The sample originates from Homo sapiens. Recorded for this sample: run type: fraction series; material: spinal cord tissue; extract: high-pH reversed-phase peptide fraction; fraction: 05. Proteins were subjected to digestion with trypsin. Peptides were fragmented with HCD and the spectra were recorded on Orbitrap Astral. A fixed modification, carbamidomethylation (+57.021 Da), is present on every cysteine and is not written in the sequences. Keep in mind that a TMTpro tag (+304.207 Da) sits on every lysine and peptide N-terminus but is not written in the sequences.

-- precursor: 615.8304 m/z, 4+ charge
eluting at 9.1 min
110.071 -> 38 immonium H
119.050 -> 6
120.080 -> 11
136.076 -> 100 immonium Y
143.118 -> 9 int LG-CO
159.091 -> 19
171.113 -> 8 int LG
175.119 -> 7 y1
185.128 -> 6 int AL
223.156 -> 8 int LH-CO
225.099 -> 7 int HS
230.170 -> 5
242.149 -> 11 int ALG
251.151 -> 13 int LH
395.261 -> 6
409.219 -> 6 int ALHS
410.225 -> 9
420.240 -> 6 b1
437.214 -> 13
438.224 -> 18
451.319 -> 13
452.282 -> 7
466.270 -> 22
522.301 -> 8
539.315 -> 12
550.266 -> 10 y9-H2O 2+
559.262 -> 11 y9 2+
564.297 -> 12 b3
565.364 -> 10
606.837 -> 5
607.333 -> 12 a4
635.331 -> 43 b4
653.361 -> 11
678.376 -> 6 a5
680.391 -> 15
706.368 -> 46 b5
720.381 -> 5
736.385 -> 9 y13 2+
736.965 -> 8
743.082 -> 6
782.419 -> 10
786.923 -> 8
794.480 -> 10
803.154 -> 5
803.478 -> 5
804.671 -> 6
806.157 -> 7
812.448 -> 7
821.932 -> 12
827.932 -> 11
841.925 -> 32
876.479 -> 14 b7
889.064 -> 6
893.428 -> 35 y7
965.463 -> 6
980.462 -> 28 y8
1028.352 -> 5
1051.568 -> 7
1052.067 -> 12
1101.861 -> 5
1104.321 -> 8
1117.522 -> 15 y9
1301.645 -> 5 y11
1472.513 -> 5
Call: DSGAALGLGIALHSPCYAQVR
Confidence: 99%
Theoretical neutral mass: 2459.2916 Da | Share of listed intensity explained: 55% | Bond coverage: 11 of 20 | Source protein: Glucose-6-phosphatase 3 (G6PC3, Q9BUM1) | Precursor neutral mass: 2459.292 Da | Residues the ladder does not order: S2-G3, L6-G7, G9-I10, A11-L12, P15-V20